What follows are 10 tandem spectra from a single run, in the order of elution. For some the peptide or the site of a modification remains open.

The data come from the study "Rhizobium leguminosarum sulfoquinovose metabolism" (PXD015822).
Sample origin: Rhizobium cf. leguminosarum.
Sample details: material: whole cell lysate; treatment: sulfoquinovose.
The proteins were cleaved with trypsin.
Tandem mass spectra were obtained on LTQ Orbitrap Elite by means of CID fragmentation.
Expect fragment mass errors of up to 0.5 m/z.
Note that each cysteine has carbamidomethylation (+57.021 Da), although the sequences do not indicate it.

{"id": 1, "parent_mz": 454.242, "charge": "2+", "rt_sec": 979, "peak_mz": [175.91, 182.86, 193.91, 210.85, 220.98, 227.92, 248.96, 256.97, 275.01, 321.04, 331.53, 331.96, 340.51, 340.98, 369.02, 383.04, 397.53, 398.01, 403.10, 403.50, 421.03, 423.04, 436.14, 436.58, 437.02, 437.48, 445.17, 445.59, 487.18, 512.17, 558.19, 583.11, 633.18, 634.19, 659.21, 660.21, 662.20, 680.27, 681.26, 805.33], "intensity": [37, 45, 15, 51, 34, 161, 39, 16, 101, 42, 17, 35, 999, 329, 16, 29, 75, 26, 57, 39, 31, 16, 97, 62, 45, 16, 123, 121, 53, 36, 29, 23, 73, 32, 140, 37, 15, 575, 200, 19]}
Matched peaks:
- b2, 227.92
- y6++, 340.51
- y3, 383.04
- precursor-H2O++, 445.17
- y4, 512.17
- y5, 583.11
- y6, 680.27
- y6 isotope, 681.26
Peptide: LNPAEHAR
Confidence: 0.85
Theoretical neutral mass: 906.4672 Da
Explained intensity: 55%
Backbone bonds with an ion: 4 of 7
Residues the ladder does not order: L1-N2, H6-R8

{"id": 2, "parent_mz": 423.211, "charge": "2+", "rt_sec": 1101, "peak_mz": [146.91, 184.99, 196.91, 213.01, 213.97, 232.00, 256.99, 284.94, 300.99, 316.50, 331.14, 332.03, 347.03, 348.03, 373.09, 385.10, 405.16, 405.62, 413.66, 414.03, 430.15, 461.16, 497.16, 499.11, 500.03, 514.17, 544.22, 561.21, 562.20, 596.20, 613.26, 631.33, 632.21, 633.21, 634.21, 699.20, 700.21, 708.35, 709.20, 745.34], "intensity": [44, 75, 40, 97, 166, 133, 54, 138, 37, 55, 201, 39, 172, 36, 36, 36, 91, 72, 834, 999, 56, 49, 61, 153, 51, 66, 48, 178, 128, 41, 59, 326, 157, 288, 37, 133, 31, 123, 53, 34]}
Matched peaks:
- y1, 146.91
- y4++, 232.00
- a2, 256.99
- b2, 284.94
- y3, 347.03
- precursor-H2O++, 414.03
- b4, 499.11
- b4 isotope, 500.03
- y5-NH3, 544.22
- y5, 561.21
- b6, 699.20
- b6 isotope, 700.21
- y6, 708.35
- y6 isotope, 709.20
Peptide: HFVDAEK
Confidence: 0.85
Theoretical neutral mass: 844.4079 Da
Explained intensity: 43%
Backbone bonds with an ion: 5 of 6
Residues the ladder does not order: A5-E6

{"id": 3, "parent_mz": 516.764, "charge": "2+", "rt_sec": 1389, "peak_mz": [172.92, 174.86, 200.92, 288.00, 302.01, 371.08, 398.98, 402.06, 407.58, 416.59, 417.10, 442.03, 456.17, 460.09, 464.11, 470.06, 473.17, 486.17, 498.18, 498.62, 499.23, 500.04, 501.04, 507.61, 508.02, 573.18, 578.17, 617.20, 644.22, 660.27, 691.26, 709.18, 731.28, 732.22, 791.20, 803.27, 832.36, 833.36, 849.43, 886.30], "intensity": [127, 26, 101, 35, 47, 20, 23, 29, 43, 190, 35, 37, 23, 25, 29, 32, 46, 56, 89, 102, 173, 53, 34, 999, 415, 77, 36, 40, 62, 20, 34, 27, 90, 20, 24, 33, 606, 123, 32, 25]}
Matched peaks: no assignments
Peptide: unidentified

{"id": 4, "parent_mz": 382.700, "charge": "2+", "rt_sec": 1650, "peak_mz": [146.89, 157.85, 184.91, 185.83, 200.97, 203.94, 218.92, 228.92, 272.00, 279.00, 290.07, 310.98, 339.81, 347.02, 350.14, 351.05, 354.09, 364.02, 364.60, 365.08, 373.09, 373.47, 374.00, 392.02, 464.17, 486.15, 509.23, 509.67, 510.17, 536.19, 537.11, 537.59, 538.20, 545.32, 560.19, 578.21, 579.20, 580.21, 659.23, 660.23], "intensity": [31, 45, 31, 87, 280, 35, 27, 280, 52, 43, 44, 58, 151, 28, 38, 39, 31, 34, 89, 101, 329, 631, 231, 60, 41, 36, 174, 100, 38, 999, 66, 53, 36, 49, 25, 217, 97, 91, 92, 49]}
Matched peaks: no assignments
Peptide: unidentified

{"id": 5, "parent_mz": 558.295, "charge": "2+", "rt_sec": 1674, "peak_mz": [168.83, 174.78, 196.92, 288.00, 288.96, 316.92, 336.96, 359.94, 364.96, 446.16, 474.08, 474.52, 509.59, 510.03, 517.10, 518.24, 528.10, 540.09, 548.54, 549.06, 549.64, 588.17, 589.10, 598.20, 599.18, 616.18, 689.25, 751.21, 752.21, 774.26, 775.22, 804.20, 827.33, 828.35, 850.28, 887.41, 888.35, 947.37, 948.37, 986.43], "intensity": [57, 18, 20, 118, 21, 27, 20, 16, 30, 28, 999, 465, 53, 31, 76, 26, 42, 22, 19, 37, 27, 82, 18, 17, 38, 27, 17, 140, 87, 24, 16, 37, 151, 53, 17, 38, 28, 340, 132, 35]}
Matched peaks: no assignments
Peptide: none found

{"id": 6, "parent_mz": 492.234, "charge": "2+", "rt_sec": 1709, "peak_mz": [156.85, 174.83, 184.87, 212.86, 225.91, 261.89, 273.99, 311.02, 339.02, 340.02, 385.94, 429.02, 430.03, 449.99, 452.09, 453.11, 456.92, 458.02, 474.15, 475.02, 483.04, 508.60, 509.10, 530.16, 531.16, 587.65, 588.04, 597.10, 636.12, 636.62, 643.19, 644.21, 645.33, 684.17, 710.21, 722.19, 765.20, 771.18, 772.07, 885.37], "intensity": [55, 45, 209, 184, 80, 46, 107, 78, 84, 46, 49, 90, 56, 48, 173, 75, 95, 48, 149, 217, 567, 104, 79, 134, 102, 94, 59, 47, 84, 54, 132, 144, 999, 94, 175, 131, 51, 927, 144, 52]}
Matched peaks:
- y1, 174.83
- a2, 184.87
- b2, 212.86
- y3, 449.99
- precursor-H2O++, 483.04
- y4, 597.10
- y5, 684.17
- y6, 771.18
- y6 isotope, 772.07
Peptide: LVSSFCDR
Confidence: 0.80

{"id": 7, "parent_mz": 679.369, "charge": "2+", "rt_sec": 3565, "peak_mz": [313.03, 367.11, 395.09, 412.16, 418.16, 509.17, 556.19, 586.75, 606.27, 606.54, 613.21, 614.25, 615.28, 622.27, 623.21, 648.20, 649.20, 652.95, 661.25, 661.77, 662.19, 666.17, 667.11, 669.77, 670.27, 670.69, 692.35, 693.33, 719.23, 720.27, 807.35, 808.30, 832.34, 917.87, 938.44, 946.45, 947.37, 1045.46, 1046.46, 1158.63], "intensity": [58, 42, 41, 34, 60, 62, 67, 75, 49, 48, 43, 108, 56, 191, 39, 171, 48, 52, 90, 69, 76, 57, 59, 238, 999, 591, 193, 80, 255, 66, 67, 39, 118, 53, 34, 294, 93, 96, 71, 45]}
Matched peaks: no assignments
Peptide: none found

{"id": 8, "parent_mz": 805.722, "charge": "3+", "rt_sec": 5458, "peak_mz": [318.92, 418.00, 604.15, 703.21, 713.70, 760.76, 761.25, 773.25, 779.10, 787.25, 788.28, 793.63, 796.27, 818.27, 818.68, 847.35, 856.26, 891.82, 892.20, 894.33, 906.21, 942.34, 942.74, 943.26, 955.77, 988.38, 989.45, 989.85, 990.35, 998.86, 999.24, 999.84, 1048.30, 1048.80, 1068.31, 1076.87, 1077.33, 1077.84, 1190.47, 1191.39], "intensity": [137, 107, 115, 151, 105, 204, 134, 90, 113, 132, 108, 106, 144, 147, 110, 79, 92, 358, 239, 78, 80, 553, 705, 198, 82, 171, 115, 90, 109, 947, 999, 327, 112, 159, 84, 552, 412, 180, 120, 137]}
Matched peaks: no assignments
Peptide: no confident match

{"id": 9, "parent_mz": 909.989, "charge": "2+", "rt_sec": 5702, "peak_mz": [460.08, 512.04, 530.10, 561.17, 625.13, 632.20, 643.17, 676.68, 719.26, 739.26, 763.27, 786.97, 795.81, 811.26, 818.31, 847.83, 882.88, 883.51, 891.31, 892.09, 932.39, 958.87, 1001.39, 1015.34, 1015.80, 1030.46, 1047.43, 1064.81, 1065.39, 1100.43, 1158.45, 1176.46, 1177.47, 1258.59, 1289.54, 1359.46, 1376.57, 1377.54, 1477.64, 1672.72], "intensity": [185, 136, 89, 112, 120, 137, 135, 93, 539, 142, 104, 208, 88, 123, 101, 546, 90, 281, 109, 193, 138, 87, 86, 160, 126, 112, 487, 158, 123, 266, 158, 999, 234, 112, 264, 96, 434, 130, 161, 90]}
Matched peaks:
- y4, 460.08
- b5-H2O, 512.04
- b5, 530.10
- y5, 561.17
- b6-H2O, 625.13
- y6, 632.20
- b6, 643.17
- y7, 719.26
- y14++, 739.26
- y15-H2O++, 786.97
- y15++, 795.81
- y8, 818.31
- y9, 932.39
- b9, 1001.39
- y10-NH3, 1030.46
- y10, 1047.43
- b10, 1100.43
- y11-H2O, 1158.45
- y11, 1176.46
- y11 isotope, 1177.47
- b12, 1258.59
- y12, 1289.54
- b13, 1359.46
- y13, 1376.57
- y13 isotope, 1377.54
- y14, 1477.64
- b16, 1672.72
Peptide: IDITSIEDNVSATSLIK
Confidence: 0.80
Lower-ranked matches: IEVTSIEDNVSATSLIK 0.20
Another sequence also explains some of the peaks.

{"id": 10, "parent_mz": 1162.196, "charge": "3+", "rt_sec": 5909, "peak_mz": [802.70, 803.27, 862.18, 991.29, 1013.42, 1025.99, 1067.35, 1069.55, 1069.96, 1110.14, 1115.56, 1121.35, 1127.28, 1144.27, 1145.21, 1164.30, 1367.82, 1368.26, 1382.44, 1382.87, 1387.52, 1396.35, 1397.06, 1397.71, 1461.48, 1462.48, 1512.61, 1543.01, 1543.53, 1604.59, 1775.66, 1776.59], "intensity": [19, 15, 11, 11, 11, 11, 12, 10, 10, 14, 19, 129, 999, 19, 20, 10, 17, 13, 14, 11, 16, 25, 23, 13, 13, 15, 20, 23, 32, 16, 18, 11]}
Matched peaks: no assignments
Peptide: no confident match